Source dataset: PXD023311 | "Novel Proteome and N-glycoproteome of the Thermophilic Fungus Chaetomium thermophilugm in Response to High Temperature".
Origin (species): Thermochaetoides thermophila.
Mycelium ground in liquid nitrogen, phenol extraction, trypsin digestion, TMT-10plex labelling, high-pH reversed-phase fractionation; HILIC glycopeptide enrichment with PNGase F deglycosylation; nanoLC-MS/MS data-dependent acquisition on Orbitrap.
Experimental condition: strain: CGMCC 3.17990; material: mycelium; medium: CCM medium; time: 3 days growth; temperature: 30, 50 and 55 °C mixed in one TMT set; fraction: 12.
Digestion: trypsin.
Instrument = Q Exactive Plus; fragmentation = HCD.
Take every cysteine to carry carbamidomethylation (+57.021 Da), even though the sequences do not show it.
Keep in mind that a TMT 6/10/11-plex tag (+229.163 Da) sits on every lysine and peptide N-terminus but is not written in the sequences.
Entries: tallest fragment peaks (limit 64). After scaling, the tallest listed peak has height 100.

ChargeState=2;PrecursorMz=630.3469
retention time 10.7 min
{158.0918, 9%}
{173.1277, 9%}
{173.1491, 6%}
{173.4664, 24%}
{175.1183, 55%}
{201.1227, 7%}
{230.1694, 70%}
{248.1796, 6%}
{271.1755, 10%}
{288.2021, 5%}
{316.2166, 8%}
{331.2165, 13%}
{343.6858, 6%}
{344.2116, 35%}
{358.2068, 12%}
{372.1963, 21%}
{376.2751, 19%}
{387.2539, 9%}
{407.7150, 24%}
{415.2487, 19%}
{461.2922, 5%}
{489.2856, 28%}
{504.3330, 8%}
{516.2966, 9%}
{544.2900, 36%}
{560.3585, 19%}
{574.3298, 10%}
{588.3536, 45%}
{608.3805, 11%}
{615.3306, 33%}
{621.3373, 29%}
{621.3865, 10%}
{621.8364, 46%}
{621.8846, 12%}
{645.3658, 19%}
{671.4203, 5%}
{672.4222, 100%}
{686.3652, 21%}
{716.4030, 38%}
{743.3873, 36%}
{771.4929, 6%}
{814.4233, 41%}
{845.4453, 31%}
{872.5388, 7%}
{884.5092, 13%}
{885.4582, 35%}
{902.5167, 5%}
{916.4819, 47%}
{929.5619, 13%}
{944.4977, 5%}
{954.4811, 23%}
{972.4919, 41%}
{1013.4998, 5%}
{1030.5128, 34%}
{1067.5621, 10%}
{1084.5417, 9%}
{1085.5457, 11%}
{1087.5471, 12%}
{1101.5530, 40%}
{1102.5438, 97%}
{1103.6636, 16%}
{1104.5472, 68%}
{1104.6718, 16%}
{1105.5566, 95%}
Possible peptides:
1. NAEAAGAASIR, probability 99%
Mass error: -3.2 ppm
Backbone bonds with an ion: 10 of 10
Precursor neutral mass: 1258.679 Da
Labelled peaks:
- tag ion, 230.1694
- y_1, 175.1183
- y_10, 916.4819
- prec-NH3²⁺, 621.8364
- b_7, 814.4233
- b_9, 972.4919
- y_8, 716.4030
- b_6, 743.3873
- b_3, 544.2900
- b_8, 885.4582
- b_1, 344.2116
- b_4, 615.3306
- y_9, 845.4453
- prec-H2O²⁺, 621.3373
- b_9-H2O, 954.4811
- b_5, 686.3652
- y_7, 645.3658
- b_2, 415.2487
- y_3-NH3, 358.2068
- y_6, 574.3298
- b_10-H2O, 1067.5621
- y_2-NH3, 271.1755
- y_1-NH3, 158.0918
- a_3, 516.2966
- internal-SI-CO, 173.1277
- a_2, 387.2539
- a_1, 316.2166
- internal-SI, 201.1227
- y_2, 288.2021
- a_9, 944.4977
Looks chimeric with: TGTVPAQK (2+, m/z 630.39): y_1 376.2751, b_3 489.2856, y_2 504.3330, b_4 588.3536, y_4 672.4222, y_5 771.4929, y_6 872.5388, y_7 929.5619